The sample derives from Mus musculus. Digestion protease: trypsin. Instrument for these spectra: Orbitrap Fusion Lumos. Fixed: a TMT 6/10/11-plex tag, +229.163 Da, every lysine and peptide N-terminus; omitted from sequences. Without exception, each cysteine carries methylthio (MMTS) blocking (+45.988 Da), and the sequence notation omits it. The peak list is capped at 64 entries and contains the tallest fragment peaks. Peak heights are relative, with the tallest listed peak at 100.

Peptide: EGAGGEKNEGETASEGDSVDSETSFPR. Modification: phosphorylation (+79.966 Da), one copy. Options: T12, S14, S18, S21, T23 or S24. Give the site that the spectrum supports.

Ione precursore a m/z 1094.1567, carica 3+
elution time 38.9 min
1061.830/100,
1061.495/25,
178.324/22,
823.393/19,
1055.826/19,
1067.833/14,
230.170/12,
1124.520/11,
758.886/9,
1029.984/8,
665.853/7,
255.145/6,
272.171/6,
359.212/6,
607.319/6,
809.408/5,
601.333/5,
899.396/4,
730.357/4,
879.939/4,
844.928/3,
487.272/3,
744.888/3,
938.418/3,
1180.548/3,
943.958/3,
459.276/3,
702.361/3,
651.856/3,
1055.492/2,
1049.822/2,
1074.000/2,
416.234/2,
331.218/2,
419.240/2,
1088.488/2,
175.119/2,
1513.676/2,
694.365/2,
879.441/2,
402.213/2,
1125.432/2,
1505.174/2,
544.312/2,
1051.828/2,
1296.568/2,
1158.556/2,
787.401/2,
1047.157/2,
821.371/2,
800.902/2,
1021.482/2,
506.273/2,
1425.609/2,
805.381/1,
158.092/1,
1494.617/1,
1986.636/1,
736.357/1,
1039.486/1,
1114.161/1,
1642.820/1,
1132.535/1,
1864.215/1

The site of modification is S14; the peptide is EGAGGEKNEGETAS[Phospho]EGDSVDSETSFPR. Ion(s) b(12)^2+ at 809.408 and b(13)^2+ at 844.928: match for S14, no match for T12. The evidence from y(10) at 1124.520, y(12) at 1296.568 and y(13) at 1425.609 fits S14 and not S18. S14, not S21, is consistent with y(7) at 823.393, y(8) at 938.418 and y(10) at 1124.520.

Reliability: 99%
Peak assignments: 1061.495 is precursor-H3PO4^3+, 823.393 is y(7), 230.170 is whole tag, 1124.520 is y(10), 758.886 is b(11)^2+, 1029.984 is b(17)-H3PO4^2+, 665.853 is b(9)^2+, 255.145 is y(2)-NH3, 272.171 is y(2), 359.212 is b(1), 607.319 is y(5), 809.408 is b(12)^2+, 601.333 is b(8)^2+, 730.357 is b(6), 879.939 is b(14)-H3PO4^2+ M+1, 844.928 is b(13)^2+, 487.272 is b(3), 938.418 is y(8), 1180.548 is b(20)-H3PO4^2+, 943.958 is b(15)-H3PO4^2+, 459.276 is a(3), 702.361 is a(6), 416.234 is b(2), 331.218 is a(1), 419.240 is y(3), 1088.488 is precursor-NH3^3+, 175.119 is y(1), 694.365 is b(10)^2+, 879.441 is b(14)-H3PO4^2+, 402.213 is y(3)-NH3, 544.312 is b(7)^2+, 1296.568 is y(12), 800.902 is b(12)-NH3^2+, 506.273 is y(4), 1425.609 is y(13), 805.381 is y(7)-H2O, 158.092 is y(1)-NH3, 736.357 is y(6)